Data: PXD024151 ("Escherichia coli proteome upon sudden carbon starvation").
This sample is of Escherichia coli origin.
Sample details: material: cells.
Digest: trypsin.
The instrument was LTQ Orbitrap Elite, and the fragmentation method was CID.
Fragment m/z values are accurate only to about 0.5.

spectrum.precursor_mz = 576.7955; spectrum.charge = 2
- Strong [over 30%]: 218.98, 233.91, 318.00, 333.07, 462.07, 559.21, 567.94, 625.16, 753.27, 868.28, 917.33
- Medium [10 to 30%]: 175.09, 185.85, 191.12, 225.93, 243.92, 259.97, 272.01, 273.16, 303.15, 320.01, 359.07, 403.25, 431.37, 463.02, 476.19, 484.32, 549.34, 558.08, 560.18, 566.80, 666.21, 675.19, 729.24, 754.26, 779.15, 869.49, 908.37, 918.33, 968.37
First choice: GQVDKYTWR [0.99]
PTMs: none | Formula: C52H77N15O15 | Calculated monoisotopic mass: 1151.5724 Da | Precursor error: +3.5 ppm | Share of listed intensity explained: 30% | Backbone bonds with an ion: 6 of 8 | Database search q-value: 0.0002 | From protein: dTDP-4-amino-4,6-dideoxygalactose transaminase (wecE, P27833) | Protein's organism: Escherichia coli | Precursor neutral mass: 1151.576 Da | Order not shown by the fragments: G1-Q2, T7-W8
Annotation:
625.16: y_4
753.27: y_5
868.28: y_6
462.07: y_3
567.94: p-H2O++
185.85: b_2
484.32: y_7++
754.26: y_5 isotope
463.02: y_3 isotope
175.09: y_1